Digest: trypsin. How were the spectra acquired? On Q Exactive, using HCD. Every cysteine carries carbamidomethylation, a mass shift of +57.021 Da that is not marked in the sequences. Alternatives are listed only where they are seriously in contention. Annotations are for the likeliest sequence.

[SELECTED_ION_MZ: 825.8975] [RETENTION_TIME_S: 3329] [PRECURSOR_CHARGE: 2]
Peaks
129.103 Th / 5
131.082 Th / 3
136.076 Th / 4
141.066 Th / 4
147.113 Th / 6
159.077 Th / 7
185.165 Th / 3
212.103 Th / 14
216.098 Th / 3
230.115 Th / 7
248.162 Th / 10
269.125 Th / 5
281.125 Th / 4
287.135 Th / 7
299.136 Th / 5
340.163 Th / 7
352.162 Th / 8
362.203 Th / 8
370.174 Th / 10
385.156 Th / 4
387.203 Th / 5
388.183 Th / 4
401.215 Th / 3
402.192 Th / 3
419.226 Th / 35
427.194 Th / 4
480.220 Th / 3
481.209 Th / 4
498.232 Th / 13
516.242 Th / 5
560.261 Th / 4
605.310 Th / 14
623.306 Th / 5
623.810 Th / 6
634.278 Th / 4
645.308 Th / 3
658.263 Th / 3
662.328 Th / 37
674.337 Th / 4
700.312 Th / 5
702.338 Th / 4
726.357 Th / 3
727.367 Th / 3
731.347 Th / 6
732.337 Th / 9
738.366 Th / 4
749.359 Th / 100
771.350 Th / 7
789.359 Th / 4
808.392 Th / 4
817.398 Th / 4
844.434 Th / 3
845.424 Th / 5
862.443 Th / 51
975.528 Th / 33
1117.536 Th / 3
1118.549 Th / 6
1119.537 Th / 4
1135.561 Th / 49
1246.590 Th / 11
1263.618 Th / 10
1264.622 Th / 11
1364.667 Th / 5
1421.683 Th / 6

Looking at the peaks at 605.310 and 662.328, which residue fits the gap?
The distance between the peaks is 57.018, which fits the residue mass of glycine (G), 57.021.

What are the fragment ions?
{"y1+ +K": 147.113, "y2+ +T": 248.162, "y3+ +N": 362.203, "y4+ +G": 419.226, "y5+ +W": 605.310, "y6+ +G": 662.328, "y7+ +S": 749.359, "y8+ +I": 862.443, "y9+ +L": 975.528, "y10+ +C": 1135.561, "y11+ +Q": 1263.618, "y12+ +T": 1364.667, "y13+ +G": 1421.683, "b2+ +AS": 159.077, "b3+ +A": 230.115, "b4+ +G": 287.135, "b5+ +T": 388.183, "b6+ +Q": 516.242, "b8+ +CL": 789.359, "y1-H2O+": 129.103, "y4-H2O+": 401.215, "y7-H2O+": 731.347, "y7-NH3+": 732.337, "y8-H2O+": 844.434, "y8-NH3+": 845.424, "y11-NH3+": 1246.590, "y11-H2O++": 623.306, "y13-H2O++": 702.338, "b2-H2O+": 141.066, "b3-H2O+": 212.103, "b4-H2O+": 269.125, "b5-H2O+": 370.174, "b6-H2O+": 498.232, "b7-H2O+": 658.263, "b8-H2O+": 771.350, "a2+": 131.082, "internal NT": 216.098, "y11-H2O++ iso1": 623.810, "y11+ iso1": 1264.622}

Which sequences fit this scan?
ASAGTQCLISGWGNTK
Estimated confidence: almost certain, 99%